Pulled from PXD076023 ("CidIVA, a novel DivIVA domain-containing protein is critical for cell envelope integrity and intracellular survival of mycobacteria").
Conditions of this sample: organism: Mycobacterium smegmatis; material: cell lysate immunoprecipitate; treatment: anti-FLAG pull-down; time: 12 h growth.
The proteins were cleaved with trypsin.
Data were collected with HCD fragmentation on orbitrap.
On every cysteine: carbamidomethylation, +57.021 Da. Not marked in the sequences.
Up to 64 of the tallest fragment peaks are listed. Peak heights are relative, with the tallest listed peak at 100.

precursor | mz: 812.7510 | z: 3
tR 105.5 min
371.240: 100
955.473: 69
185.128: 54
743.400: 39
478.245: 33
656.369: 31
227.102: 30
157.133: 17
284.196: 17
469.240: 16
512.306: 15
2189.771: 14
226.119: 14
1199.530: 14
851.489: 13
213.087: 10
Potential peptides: {"ALVLDPEIILCDEPDSGLDPVR": "90%"}
Molecular formula: C106H174N26O37S; Monoisotopic mass: 2435.2254 Da; Mass error: +2.4 ppm; Matched intensity: 94%; Backbone bonds with an ion: 9 of 21; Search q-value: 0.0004
Peaks accounted for: 157.133 [a2], 185.128 [b2], 213.087 [DP internal], 227.102 [PE internal], 284.196 [b3], 371.240 [y3], 469.240 [y4-NH3], 478.245 [y9(2+)], 512.306 [b5], 656.369 [y6], 743.400 [y7], 851.489 [b8], 955.473 [y9], 1199.530 [y11]